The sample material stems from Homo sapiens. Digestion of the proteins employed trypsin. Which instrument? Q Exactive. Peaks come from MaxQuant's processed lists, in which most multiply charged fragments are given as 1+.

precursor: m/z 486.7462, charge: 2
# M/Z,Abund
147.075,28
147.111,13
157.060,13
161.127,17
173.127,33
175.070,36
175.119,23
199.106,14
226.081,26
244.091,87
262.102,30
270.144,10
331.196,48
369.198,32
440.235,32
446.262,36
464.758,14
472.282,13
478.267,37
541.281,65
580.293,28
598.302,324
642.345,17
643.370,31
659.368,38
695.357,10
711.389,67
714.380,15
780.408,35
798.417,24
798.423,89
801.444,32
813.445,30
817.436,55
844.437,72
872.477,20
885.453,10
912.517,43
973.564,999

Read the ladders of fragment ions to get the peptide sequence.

The uncharged mass of the precursor at m/z 486.7462 (2+) is 971.478 Da.

For the y series, read from the C-terminus and start from water plus a proton (19.018):
y1 175.119: +156.101 = R
y3 369.198: +194.079 = a gap that fits G + H (order open)
y4 440.235: +71.037 = A
y5 541.281: +101.046 = T
y6 598.302: +57.021 = G
y7 711.389: +113.087 = L/I
y8 798.423: +87.034 = S
y9 885.453: +87.030 = S
Step from the final y ion to the whole peptide (MH+): 87.03 = S

b ions, from the N-terminus, starting at a proton (1.007):
b2 175.070: +174.063 = a gap that fits A + C, or S + S (order open)
b3 262.102: +87.032 = S

These steps get as far as SSSLGTA{194.079}R, leaving the gaps open. Mass does not tell L from I, so L stands for either.

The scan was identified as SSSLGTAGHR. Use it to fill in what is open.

194.079 Da is GH, whose residues add up to 194.080.
The peptide's calculated mass is 971.478 Da.

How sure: 0.99
Ion assignments: 175.119 -> y1, 369.198 -> y3, 440.235 -> y4, 541.281 -> y5, 598.302 -> y6, 711.389 -> y7, 798.423 -> y8, 885.453 -> y9, 175.070 -> b2, 262.102 -> b3, 580.293 -> y6-H2O, 780.408 -> y8-H2O, 157.060 -> b2-H2O, 244.091 -> b3-H2O, 147.075 -> a2